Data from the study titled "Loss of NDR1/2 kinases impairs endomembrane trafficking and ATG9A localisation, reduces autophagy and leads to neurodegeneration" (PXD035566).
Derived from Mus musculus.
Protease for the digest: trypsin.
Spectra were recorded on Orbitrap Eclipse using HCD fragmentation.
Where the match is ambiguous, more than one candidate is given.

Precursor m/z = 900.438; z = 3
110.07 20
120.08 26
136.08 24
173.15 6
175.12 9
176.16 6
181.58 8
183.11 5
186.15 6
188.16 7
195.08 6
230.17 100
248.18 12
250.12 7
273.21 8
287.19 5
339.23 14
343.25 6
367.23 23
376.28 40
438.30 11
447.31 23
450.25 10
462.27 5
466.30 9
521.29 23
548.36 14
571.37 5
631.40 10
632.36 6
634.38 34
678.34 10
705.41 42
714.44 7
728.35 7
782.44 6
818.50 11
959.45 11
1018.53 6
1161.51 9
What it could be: {"[+229.1629]-GYALALSGTVDNFSDSGHSEISSR": "probable"}
Modified residues: a TMT 6/10/11-plex tag on the N-terminus | Elemental formula: C112[13C]4H180N31[15N]O42 | From protein: Rap guanine nucleotide exchange factor 2 (Rapgef2, Q8CHG7) | Residues: 1127-1150 | Residues the ladder does not order: S7-F13, S14-D15, S16-H18, S19-E20, I21-S23
What each peak is:
110.07 20 imm(H)
120.08 26 imm(F)
136.08 24 imm(Y)
173.15 6 none
175.12 9 y1+
176.16 6 none
181.58 8 none
183.11 5 none
186.15 6 none
188.16 7 none
195.08 6 none
230.17 100 cleaved tag
248.18 12 none
250.12 7 none
273.21 8 none
287.19 5 b1+
339.23 14 none
343.25 6 none
367.23 23 none
376.28 40 none
438.30 11 none
447.31 23 none
450.25 10 b2+
462.27 5 y4+
466.30 9 none
521.29 23 b3+
548.36 14 none
571.37 5 none
631.40 10 none
632.36 6 none
634.38 34 b4+
678.34 10 y6+
705.41 42 b5+
714.44 7 none
728.35 7 none
782.44 6 none
818.50 11 b6+
959.45 11 y9+
1018.53 6 none
1161.51 9 y11+